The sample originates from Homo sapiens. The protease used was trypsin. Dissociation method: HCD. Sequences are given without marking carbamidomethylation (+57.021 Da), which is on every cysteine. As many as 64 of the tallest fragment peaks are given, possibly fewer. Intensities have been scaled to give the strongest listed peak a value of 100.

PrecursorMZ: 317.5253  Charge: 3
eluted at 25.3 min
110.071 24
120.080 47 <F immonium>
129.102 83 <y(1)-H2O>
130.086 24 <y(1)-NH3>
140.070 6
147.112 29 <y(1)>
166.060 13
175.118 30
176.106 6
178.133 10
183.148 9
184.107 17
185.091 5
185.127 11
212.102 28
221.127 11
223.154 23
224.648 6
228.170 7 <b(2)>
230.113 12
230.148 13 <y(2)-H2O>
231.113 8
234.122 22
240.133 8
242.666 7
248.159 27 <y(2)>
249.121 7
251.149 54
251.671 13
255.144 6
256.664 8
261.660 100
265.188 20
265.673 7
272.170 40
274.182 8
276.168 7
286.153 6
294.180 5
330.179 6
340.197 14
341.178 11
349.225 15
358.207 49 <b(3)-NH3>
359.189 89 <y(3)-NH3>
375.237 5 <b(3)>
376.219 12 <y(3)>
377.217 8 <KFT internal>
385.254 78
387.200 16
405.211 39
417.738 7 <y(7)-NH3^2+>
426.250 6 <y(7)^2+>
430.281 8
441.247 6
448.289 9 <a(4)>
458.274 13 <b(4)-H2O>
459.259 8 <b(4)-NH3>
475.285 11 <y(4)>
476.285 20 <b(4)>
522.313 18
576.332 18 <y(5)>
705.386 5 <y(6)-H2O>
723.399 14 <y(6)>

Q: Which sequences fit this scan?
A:
  VKFTVQTK, 99%

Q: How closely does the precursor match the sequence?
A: The theoretical m/z is 317.5272, which gives an error of -5.9 ppm.

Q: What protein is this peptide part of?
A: Sorting nexin-32 (SNX32, Q86XE0), residues 40 to 47.